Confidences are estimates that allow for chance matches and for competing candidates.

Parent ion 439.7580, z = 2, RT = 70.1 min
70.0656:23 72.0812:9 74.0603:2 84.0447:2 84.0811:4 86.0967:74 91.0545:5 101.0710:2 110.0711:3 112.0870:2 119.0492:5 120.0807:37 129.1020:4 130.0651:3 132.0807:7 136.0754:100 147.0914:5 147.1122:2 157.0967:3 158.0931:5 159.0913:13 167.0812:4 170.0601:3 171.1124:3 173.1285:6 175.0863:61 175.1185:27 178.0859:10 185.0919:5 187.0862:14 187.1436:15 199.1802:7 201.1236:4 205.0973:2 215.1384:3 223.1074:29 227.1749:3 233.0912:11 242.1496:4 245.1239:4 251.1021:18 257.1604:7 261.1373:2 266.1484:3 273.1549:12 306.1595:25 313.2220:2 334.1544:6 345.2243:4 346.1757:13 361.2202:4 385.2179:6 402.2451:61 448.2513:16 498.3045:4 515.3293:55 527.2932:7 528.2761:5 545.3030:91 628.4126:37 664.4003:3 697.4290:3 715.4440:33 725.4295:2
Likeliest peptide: YSLLGAVR
Posterior probability: 99%
PTMs: none
Calculated mass: 877.5022 Da
Backbone bonds with an ion: 6 of 7
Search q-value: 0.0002
Precursor neutral mass: 877.501 Da
Labelled peaks:
* 72.0812 = immonium V
* 86.0967 = immonium L/I
* 112.0870 = immonium R-NH3
* 136.0754 = immonium Y
* 158.0931 = y1-NH3
* 171.1124 = int LG
* 173.1285 = int SL-CO
* 175.1185 = y1
* 199.1802 = int LL-CO
* 201.1236 = int SL
* 223.1074 = a2
* 227.1749 = int LL
* 233.0912 = b2-H2O
* 242.1496 = int LGA
* 251.1021 = b2
* 257.1604 = y2-NH3
* 345.2243 = y3
* 346.1757 = b3-H2O
* 385.2179 = y4-NH3
* 402.2451 = y4
* 498.3045 = y5-NH3
* 515.3293 = y5
* 628.4126 = y6
* 697.4290 = y7-H2O
* 715.4440 = y7

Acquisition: The sample material stems from Mytilus edulis. Sample details: material: digestive gland mitochondria; extract: phosphoprotein enrichment; treatment: hypoxia-reoxygenation (10 min anoxia, 15 min reoxygenation). The enzyme used for digestion was trypsin. Instrument for these spectra: Q Exactive.